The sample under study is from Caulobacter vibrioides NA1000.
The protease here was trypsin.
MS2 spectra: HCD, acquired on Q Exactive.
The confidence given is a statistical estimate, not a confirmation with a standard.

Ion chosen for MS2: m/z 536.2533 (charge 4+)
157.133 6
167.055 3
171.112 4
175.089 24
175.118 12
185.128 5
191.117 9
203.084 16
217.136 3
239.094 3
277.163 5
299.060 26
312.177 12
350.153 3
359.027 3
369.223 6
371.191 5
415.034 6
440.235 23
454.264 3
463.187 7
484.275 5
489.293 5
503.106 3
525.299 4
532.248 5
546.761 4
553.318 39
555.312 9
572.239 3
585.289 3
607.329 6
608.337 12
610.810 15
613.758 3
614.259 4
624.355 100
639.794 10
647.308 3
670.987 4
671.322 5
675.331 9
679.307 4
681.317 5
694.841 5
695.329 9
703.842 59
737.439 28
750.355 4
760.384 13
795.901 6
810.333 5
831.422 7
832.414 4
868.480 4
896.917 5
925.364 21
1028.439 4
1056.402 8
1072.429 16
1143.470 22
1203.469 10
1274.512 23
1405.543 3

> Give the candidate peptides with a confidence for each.
MAFPRYDYDDMIALQHR
Confidence: 99%

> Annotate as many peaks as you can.
y5 (624.36), y4 (553.32), y6 (737.44), a2 (175.09), y3 (440.24), b10 (1274.51), b2 (203.08), y1 (175.12), y2 (312.18), int(IA-CO) (157.13), y6++ (369.22), y5-NH3 (607.33), y14++ (896.92), y16+++ M+1 (671.32), y4++ (277.16), int(PRYD) (532.25), int(IA) (185.13), y7 (868.48), y16+++ (670.99), y15+++ (647.31), b5-H2O (585.29), b11 (1405.54), b3 (350.15)
Likely interfering peptide: TPTAIAAIGEYAREPDRWK [z=4] - b4 (371.19), b5 (484.28), y3 (489.29), b6 (555.31)